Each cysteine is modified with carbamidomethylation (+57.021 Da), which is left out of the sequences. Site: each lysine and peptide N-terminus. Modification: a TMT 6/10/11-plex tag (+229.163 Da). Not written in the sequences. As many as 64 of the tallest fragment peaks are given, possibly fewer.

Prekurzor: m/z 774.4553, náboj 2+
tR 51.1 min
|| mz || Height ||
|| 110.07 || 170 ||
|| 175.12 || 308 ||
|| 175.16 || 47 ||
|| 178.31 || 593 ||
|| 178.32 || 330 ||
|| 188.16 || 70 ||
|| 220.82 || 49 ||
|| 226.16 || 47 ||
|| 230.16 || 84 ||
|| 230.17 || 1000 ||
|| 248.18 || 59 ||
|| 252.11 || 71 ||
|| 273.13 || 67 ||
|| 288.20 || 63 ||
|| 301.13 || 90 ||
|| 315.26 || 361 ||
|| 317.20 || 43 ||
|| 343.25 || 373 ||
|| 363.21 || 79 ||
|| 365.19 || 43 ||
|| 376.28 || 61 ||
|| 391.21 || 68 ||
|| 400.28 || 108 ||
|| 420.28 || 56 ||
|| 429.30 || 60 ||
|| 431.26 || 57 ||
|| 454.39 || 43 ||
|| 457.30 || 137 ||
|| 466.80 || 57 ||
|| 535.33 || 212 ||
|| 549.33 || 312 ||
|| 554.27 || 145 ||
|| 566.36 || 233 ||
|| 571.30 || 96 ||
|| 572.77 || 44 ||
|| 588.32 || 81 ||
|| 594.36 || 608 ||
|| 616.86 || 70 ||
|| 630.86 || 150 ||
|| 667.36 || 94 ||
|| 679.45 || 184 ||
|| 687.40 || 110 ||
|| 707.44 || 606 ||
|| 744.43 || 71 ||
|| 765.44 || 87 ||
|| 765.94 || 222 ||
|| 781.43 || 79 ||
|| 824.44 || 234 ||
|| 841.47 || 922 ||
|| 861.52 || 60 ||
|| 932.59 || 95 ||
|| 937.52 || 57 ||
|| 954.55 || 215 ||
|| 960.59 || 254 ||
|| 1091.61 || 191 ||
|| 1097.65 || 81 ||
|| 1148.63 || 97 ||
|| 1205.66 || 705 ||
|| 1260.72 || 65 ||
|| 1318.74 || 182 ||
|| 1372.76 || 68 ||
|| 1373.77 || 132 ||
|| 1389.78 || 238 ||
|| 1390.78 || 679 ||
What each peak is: 175.12 y1 | 288.20 y2 | 588.32 y4 | 687.40 y5 | 841.47 y7 | 954.55 y8 | 1091.61 y9 | 1148.63 y10 | 1205.66 y11 | 343.25 b1 | 400.28 b2 | 457.30 b3 | 594.36 b4 | 707.44 b5 | 861.52 b7 | 431.26 b7^2+ | 960.59 b8 | 1097.65 b9 | 549.33 b9^2+ | 1260.72 b10 | 630.86 b10^2+ | 571.30 y4-NH3 | 824.44 y7-NH3 | 937.52 y8-NH3 | 315.26 a1 | 429.30 a3 | 566.36 a4 | 679.45 a5 | 932.59 a8 | 765.94 p-NH3^2+ | 252.11 internal GGH | 273.13 internal HY-CO | 301.13 internal HY | 365.19 internal GGHL | 391.21 internal PGVH | 554.27 internal PGVHY | 667.36 internal PGVHYI | 110.07 immonium H | 230.17 cleaved tag
Rank 1: IGGHLPGVHYIR 99%
Bonds covered: 10 of 11

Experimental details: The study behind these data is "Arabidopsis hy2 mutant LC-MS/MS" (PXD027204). The sample originates from Arabidopsis thaliana. Recorded for this sample: strain: Col-4; material: seedlings; genotype: wild type; medium: half-strength Murashige and Skoog, 1% sucrose, agar; fraction: 5. The digesting enzyme was trypsin. Instrument used: Orbitrap Fusion Lumos. Fragmentation used: HCD.